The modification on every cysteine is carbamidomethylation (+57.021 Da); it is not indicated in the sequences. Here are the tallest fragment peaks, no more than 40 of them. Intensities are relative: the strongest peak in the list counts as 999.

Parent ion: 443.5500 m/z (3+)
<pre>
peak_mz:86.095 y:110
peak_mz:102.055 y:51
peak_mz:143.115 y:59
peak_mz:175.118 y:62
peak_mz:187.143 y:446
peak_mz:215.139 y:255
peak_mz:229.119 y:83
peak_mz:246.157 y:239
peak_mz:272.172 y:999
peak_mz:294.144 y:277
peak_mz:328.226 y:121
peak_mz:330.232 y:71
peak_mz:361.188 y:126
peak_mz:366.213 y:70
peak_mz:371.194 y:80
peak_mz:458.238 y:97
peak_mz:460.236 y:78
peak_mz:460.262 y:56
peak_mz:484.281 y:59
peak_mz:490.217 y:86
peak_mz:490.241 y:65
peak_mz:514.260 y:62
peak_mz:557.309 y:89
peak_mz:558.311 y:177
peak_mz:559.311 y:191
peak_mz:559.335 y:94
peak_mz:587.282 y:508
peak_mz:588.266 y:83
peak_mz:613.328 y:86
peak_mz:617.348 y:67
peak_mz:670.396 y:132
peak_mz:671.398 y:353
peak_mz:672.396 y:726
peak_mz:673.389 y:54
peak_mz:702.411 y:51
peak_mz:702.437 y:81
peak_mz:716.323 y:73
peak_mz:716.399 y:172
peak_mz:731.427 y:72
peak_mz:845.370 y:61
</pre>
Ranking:
  AAVELEEPEDAR (confidence 0.99)
Modifications: none
Molecular formula: C55H89N15O23
Calculated monoisotopic mass: 1327.6256 Da
Intensity explained: 26%
Backbone bonds with an ion: 7 of 11
Organism: Homo sapiens
Order taken from the database: A1-E4, P8-E9
Fragment matches: 86.095 Imm-L/I, 102.055 Imm-E, 175.118 y1, 246.157 y2, 294.144 y5++, 361.188 y3, 371.194 b4, 484.281 b5, 587.282 y5, 613.328 b6, 716.323 y6, 845.370 y7

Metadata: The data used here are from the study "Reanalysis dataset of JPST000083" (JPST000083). Sample origin: Homo sapiens. Experimental condition: strain: 414C2 induced pluripotent stem cell line; material: cells. Protein digestion was performed with trypsin. Mass spectrometer used: TripleTOF 5600.